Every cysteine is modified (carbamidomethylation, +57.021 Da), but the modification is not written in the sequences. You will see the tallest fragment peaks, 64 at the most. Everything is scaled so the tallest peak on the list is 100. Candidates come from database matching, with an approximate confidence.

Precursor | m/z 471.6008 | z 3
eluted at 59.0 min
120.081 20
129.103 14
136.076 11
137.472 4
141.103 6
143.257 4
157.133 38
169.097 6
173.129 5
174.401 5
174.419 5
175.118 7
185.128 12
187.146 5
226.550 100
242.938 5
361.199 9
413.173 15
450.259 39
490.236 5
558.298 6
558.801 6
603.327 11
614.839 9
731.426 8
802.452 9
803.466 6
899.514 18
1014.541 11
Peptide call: ALITDPAKIEWR (0.99)
PTMs: none | Mass error: -1.3 ppm | Intensity explained: 50% | Order taken from the database: A1-L2
Marked peaks: 175.118 (y_1) | 361.199 (y_2) | 490.236 (y_3) | 603.327 (y_4) | 731.426 (y_5) | 802.452 (y_6) | 899.514 (y_7) | 450.259 (y_7^2) | 1014.541 (y_8) | 558.298 (y_9^2) | 614.839 (y_10^2) | 185.128 (b_2) | 157.133 (a_2) | 141.103 (int. PA-CO) | 169.097 (int. PA) | 558.801 (y_9^2 isotope)

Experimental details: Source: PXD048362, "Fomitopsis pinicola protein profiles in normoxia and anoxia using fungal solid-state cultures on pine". Sample source (organism): Fomitopsis pinicola. Digestion protease: trypsin. Which instrument? Orbitrap Exploris 480.